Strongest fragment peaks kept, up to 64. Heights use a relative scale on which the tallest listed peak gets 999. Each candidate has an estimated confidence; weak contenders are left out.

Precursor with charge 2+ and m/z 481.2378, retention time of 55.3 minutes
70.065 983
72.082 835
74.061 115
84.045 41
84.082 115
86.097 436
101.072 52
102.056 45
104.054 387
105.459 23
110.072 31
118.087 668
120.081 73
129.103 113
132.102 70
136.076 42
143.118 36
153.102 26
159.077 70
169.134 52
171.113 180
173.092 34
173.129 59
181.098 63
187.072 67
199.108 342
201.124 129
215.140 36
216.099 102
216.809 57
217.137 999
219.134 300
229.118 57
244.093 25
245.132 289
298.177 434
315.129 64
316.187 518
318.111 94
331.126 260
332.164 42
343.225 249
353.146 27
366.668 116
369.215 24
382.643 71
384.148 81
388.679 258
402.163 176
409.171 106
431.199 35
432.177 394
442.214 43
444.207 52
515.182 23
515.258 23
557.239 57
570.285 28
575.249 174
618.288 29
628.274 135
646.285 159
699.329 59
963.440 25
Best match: MLSQDAPTV
Match probability: 0.99
Chemical formula: C40H68N10O15S; Calculated monoisotopic mass: 960.4586 Da; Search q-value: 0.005; Species: Homo sapiens; Neutral mass: 960.461 Da; Order not fixed by the main ion series: M1-L2, Q4-D5
Peaks accounted for: y1 (118.087), y2 (219.134), y3 (316.187), b2 (245.132), b3 (332.164), b5 (575.249), b6 (646.285), y2-18 (201.124), y3-18 (298.177), y4-18 (369.215), y7-18 (699.329), b4-18 (442.214), b5-18 (557.239), b6-18 (628.274), a2 (217.137), int. DA-28 (159.077), int. PT-28 (171.113), int. PT-18 (181.098), int. DA (187.072), int. PT (199.108), int. SQ (216.099), int. QD (244.093), int. QDA (315.129), int. SQD (331.126), int. SQDA (402.163), int. LSQD (444.207), imm. P (70.065), imm. V (72.082), imm. T (74.061), imm. Q-17 (84.045), imm. L/I (86.097), imm. Q (101.072), imm. M (104.054)

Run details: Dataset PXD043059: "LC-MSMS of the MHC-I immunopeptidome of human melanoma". Origin (species): Homo sapiens. There was no protease digestion in this experiment. Instrument of acquisition: orbitrap.